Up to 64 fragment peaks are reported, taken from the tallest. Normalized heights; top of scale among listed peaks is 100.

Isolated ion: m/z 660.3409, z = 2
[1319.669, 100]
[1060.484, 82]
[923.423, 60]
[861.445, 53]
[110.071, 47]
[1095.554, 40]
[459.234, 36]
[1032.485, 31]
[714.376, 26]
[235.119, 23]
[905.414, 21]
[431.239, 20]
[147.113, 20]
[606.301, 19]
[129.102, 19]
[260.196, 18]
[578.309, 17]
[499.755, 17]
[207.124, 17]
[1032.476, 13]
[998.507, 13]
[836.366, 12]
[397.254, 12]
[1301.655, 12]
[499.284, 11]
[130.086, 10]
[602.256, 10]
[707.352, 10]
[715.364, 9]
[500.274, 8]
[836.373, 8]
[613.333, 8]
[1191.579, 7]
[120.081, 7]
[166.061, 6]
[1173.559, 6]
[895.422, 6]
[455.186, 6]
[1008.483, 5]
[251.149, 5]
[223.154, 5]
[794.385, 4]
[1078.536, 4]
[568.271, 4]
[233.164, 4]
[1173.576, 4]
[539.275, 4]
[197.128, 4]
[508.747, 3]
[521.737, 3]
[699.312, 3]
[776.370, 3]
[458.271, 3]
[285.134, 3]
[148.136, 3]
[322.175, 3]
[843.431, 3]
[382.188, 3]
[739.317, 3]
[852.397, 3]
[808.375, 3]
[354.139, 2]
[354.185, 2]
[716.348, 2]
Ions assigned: imm H (110.071), imm F (120.081), y1-H2O (129.102), y1-NH3 (130.086), y1 (147.113), a2 (197.128), int PH-CO (207.124), int HI-CO (223.154), int PH (235.119), int HI (251.149), y2 (260.196), int HF (285.134), b3 (322.175), int SEH (354.139), int PHF (382.188), y3 (397.254), a4 (431.239), int TSEH (455.186), b4 (459.234), y8++ (499.755), b9-H2O++ (521.737), y9-H2O++ (539.275), a5 (578.309), b5 (606.301), y5 (613.333), int PHFTSE (699.312), b6 (707.352), y6 (714.376), b7-H2O (776.370), b7 (794.385), y7-H2O (843.431), y7 (861.445), b8-H2O (905.414), b8 (923.423), y8 (998.507), a9 (1032.485), b9 (1060.484), y9-NH3 (1078.536), y9 (1095.554), b10 (1173.576), parent (1319.669)
Best candidate: (pyro)-QLPHFTSEHIK (prob. 0.99)
Modified residues: cyclisation to pyroglutamate on the N-terminus
Calculated monoisotopic mass: 1318.6670 Da
Cleavages seen: 9 of 10
Observed mass: 1318.667 Da

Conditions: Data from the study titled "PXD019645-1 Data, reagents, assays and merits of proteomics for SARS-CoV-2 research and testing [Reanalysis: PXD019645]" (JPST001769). Proteins were subjected to digestion with trypsin. Tandem mass spectra were obtained on Orbitrap Fusion Lumos.